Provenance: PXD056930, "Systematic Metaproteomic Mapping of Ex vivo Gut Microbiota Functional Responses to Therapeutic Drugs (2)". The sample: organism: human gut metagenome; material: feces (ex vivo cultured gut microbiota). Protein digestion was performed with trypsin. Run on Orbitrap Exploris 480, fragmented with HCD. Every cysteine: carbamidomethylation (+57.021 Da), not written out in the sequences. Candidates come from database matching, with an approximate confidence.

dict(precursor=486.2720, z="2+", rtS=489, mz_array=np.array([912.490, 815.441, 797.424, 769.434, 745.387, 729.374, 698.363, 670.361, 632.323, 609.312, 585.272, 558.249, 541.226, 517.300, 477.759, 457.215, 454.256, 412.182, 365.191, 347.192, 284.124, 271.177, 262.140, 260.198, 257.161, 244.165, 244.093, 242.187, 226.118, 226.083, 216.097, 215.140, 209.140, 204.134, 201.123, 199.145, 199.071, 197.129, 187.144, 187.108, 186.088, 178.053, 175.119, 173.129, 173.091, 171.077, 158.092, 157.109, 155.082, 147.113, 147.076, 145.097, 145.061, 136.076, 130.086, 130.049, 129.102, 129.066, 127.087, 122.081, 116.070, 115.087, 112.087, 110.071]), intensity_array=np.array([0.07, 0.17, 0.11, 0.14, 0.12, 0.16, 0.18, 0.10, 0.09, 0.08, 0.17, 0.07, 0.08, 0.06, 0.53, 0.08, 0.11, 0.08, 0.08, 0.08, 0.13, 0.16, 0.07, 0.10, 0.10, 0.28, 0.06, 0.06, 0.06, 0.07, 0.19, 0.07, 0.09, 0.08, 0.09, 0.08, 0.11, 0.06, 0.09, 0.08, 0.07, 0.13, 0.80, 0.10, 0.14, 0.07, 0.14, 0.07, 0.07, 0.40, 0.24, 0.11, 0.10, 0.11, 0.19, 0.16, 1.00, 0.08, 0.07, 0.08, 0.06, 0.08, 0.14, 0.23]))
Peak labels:
ion	m/z
y1	175.12
y7	815.44
b4	457.22
b5	585.27
b6	698.36
b7	797.42
y1-H2O	157.11
y1-NH3	158.09
y2-NH3	257.16
a6	670.36
a7	769.43
precursor-NH3(2+)	477.76
Imm-R-NH3	112.09
Candidates, best first:
- RGNEQLVR [98%]
Mods: none | Monoisotopic mass: 970.5308 Da | Precursor mass error: -1.4 ppm | Observed mass: 970.529 Da | Stretches of unproven order: G2-E4